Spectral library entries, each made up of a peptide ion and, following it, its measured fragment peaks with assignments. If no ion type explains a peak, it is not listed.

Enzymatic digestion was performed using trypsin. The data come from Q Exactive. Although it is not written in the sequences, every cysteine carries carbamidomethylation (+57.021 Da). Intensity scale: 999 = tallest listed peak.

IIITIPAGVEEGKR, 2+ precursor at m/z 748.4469
175.119 23 y1
187.144 14 IT-28 internal
197.129 22 IT-18 internal
199.181 97 a2
215.139 31 IT internal
227.176 160 b2
310.213 87 IIT-18 internal
328.223 39 IIT internal
340.260 31 b3
360.236 23 y3
413.314 11 a4
423.297 166 b4-18
441.308 67 b4
489.279 24 y4
536.381 15 b5-18
774.412 35 y7
845.449 33 y8
924.491 15 y9-18
925.477 38 y9-17
942.502 999 y9
1055.585 70 y10
1156.633 121 y11
1269.719 95 y12
Estimated probability: 0.99

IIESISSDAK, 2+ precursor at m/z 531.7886
84.081 101 imm. K-17
86.097 999 imm. L/I
88.040 35 imm. D
129.103 279 y1-18
130.086 52 y1-17
147.113 105 y1
199.181 234 a2
218.151 45 y2
227.176 65 b2
507.240 75 y5
707.357 95 y7
836.401 249 y8
Estimated probability: 0.99

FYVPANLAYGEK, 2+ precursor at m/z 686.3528
120.081 950 imm. F
129.103 82 y1-18
130.086 35 y1-17
136.076 480 imm. Y
141.102 71 PA-28 internal
147.113 62 y1
169.097 77 PA internal
228.136 32 NL internal
283.144 999 a2
299.172 47 ANL internal
311.139 370 b2
333.176 61 y3
396.226 68 PANL internal
467.260 90 PANLA internal
496.241 167 y4
567.276 108 y5
680.361 48 y6
794.402 115 y7
865.433 157 y8
962.498 377 y9
1061.553 33 y10
Estimated probability: 0.99